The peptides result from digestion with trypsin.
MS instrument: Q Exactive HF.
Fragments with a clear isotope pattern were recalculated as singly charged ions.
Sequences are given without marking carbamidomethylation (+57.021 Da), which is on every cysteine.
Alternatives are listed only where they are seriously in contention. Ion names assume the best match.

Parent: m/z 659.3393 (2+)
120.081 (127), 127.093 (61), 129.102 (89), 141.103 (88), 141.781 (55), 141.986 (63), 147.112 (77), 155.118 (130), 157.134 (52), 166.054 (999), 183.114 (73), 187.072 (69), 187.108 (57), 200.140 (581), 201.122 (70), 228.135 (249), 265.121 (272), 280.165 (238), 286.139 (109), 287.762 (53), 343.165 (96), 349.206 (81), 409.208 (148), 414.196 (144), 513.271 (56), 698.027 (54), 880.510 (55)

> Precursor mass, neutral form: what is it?
It is 1316.664 Da, since (m/z − 1.00728) × 2 gives that value.

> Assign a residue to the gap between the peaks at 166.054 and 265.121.
The peaks are 99.067 apart, matching valine (V) with residue mass 99.068.

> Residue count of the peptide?
13 residues in total.

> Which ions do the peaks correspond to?
166.054 → y1 +M[Oxidation]
265.121 → y2 +V
228.135 → b2 +NI
343.165 → b3 +D
414.196 → b4 +A
513.271 → b5 +V
201.122 → y2-CH4SO
200.140 → a2
187.072 → internal-DA
286.139 → internal-DAV

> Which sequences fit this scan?
NIDAVVDAIAAVM[Oxidation], probability 99%

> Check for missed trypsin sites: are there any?
Zero missed sites.

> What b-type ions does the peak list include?
b2, b3, b4 and b5.

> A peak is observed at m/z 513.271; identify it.
m/z 513.271 is assigned as b5, that is, the first 5 residues (NIDAV), charge 1+.